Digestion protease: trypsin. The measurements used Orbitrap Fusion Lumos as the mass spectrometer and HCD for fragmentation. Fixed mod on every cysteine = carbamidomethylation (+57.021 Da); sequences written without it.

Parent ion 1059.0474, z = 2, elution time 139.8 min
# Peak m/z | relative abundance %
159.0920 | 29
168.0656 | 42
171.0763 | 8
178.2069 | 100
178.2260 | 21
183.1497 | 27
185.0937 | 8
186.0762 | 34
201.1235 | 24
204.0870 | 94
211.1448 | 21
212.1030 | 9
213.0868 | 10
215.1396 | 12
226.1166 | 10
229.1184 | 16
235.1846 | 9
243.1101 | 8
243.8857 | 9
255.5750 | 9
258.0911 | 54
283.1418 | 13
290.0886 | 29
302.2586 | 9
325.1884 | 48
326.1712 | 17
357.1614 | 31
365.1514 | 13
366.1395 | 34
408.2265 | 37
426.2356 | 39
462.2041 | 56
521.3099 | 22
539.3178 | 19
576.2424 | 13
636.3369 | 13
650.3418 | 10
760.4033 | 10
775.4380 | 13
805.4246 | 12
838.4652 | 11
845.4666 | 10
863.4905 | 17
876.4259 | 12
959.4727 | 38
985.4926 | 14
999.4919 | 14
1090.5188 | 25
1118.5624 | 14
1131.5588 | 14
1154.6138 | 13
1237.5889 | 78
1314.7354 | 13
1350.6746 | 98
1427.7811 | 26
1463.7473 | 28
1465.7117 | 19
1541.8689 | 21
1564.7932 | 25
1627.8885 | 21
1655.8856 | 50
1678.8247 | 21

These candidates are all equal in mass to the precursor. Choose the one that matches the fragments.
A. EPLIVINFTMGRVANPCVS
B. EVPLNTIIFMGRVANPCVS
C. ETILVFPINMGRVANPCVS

Answer: B (EVPLNTIIFMGRVANPCVS). Matched b and y ions by option: 7 for A, 14 for B and 7 for C.

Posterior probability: 99%
Peak annotations: y12 1350.6746 | y11 1237.5889 | y4 462.2041 | b15 1655.8856 | int. PLN 325.1884 | int. PLNT 426.2356 | y9 959.4727 | int. PCV 357.1614 | y13 1463.7473 | y14 1564.7932 | y10 1090.5188 | a2 201.1235 | y15 1678.8247 | b14 1541.8689 | int. PLNTI 539.3178 | b3 326.1712 | b8-NH3 863.4905 | b2 229.1184 | int. ANP 283.1418 | y3 365.1514 | b6-H2O 636.3369 | y5 576.2424